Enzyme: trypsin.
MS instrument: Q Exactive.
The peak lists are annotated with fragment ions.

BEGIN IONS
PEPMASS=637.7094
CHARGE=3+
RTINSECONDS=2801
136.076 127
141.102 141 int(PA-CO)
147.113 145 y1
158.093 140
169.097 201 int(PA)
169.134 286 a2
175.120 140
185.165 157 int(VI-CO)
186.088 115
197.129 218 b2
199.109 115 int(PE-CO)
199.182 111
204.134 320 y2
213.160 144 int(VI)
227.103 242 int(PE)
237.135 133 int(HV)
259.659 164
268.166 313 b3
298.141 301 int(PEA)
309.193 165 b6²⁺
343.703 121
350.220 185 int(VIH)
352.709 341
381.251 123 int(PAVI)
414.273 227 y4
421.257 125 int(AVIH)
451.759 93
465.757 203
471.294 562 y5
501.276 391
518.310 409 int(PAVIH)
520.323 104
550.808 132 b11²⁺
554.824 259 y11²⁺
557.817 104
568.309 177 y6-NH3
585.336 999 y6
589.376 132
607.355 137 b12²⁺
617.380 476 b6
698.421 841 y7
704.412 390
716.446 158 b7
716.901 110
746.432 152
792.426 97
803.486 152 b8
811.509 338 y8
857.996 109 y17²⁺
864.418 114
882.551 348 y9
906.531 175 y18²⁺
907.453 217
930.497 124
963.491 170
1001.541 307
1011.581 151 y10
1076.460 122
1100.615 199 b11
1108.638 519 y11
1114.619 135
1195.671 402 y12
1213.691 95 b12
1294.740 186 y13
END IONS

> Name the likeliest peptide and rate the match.
VPAVIHVSPEALLNGPLGK (confidence 99%)

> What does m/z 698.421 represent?
The peak at m/z 698.421 comes from y7, that is, the last 7 residues (LNGPLGK), charge 1+.

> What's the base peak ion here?
m/z: 585.336 | Ion: y6 | Description: the last 6 residues (NGPLGK), charge 1+

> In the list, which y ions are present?
y1, y2, y4, y5, y6, y7, y8, y9, y10, y11, y12, y13, y17 and y18.